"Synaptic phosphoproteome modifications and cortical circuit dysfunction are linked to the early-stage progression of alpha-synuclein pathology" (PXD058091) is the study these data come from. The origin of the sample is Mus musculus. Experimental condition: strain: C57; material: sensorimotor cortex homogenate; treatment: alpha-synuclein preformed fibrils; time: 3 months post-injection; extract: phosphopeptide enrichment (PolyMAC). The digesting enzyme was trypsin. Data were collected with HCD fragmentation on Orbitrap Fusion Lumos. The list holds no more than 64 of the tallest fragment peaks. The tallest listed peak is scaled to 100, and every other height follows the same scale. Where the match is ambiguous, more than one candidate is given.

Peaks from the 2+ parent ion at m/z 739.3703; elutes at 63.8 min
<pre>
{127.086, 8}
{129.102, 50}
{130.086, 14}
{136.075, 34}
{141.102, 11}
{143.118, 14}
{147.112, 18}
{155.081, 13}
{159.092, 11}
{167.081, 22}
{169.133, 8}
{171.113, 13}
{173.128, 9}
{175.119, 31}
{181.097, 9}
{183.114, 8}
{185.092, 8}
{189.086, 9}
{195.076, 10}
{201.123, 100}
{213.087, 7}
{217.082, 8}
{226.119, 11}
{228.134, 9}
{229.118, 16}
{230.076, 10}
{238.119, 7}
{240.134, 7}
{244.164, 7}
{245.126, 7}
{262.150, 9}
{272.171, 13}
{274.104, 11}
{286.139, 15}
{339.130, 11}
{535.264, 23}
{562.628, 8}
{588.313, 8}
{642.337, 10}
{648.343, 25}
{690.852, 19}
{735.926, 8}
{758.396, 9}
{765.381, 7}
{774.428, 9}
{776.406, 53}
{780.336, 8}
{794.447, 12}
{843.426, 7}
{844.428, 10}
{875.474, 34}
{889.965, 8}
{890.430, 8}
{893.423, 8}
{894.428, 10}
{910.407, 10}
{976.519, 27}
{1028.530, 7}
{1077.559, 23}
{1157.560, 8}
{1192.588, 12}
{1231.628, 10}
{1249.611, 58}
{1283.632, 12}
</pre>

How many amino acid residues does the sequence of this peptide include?
Residues: 13.

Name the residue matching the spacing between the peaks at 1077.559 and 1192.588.
The match is aspartate (D): gap 115.029, residue mass 115.027.

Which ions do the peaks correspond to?
| m/z | ion |
|---|---|
| 143.12 | int IG-CO |
| 159.09 | immonium W |
| 171.11 | int IG |
| 175.12 | y1 |
| 189.09 | int DT-CO |
| 201.12 | a2 |
| 217.08 | int DT |
| 228.13 | int VQ |
| 229.12 | b2 |
| 245.13 | y2-NH3 |
| 262.15 | y2 |
| 274.10 | int GDT |
| 286.14 | b3 |
| 535.26 | y4 |
| 648.34 | y5 |
| 758.40 | y6-H2O |
| 776.41 | y6 |
| 875.47 | y7 |
| 976.52 | y8 |
| 1077.56 | y9 |
| 1192.59 | y10 |
| 1249.61 | y11 |

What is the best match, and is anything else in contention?
DIGDTTVQLSWSR
Confidence: near certain

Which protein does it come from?
Contactin-2 (Cntn2, Q61330), residues 620 to 632.

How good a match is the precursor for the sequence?
Theoretical m/z = 739.3677, thus error = +3.5 ppm.

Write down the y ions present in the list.
y1, y2, y4, y5, y6, y7, y8, y9, y10 and y11.